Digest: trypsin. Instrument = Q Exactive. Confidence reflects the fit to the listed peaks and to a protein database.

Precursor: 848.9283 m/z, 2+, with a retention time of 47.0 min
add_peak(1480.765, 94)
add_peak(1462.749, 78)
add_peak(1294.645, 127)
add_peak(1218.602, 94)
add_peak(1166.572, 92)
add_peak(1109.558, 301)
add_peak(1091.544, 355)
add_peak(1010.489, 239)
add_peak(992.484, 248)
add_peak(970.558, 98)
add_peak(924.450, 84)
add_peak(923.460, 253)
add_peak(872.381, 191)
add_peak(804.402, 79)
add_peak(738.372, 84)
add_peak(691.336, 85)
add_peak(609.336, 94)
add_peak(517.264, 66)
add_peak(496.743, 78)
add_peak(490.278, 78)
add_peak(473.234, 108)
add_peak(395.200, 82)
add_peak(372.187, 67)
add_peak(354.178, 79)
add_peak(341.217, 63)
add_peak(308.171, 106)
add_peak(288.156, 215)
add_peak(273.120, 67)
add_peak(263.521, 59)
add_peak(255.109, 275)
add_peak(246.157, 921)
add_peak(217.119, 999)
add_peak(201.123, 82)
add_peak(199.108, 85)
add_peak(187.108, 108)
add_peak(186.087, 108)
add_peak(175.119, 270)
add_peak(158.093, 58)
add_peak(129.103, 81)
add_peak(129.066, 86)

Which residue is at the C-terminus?
The residue is proline (P).

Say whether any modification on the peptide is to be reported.
No modifications to list.

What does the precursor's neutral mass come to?
The neutral mass is 1695.842 Da, from (m/z − 1.00728) × 2.

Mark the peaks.
y2+ at 217.119 | b3+ at 308.171 | b4+ at 395.200 | b6+ at 609.336 | b7+ at 738.372 | b9+ at 923.460 | b10+ at 1010.489 | b11+ at 1109.558 | b12+ at 1166.572 | b13+ at 1294.645 | b14++ at 691.336 | b15+ at 1480.765 | y2-H2O+ at 199.108 | b5-H2O+ at 490.278 | b10-H2O+ at 992.484 | b10-H2O++ at 496.743 | b11-H2O+ at 1091.544 | b15-H2O+ at 1462.749 | int(GQ-CO) at 158.093 | int(GQ) at 186.087 | int(SV) at 187.108 | int(SL) at 201.123 | int(GQS-H2O) at 255.109 | int(GQS) at 273.120 | int(SVT) at 288.156 | int(GQSV) at 372.187

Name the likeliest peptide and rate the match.
1. GIHSLTEGQSVGQSVTP (prob. 99%)

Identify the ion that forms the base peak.
m/z 217.119 is labelled y2+, which refers to the last 2 residues (TP), charge 1+.